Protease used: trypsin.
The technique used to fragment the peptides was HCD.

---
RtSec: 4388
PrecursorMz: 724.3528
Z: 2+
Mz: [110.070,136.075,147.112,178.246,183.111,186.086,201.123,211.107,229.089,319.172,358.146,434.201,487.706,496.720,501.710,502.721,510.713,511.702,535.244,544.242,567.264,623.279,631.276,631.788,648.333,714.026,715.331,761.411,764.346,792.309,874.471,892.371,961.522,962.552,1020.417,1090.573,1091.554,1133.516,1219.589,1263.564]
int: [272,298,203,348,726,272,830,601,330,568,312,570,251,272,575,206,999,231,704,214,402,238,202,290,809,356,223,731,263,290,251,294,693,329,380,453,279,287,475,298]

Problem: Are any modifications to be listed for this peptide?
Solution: Modified: yes (deamidation on N10).

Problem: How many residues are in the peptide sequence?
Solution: 13 residues in total.

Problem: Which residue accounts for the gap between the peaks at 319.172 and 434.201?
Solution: Gap 115.029: asparagine (N) with deamidation, residue mass 115.027.

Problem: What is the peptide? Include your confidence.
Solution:
  NNEESILITN(+0.98)GSR | 0.99

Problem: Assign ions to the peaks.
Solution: 229.089 is b2, 319.172 is y3, 434.201 is y4, 535.244 is y5, 648.333 is y6, 761.411 is y7, 961.522 is y9, 1090.573 is y10

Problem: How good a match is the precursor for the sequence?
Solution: Computed m/z 724.3548, giving -2.8 ppm error.

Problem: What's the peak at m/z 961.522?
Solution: Peak at m/z 961.522, assigned y9: the last 9 residues (SILITNGSR), charge 1+.

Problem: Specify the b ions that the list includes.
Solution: b2.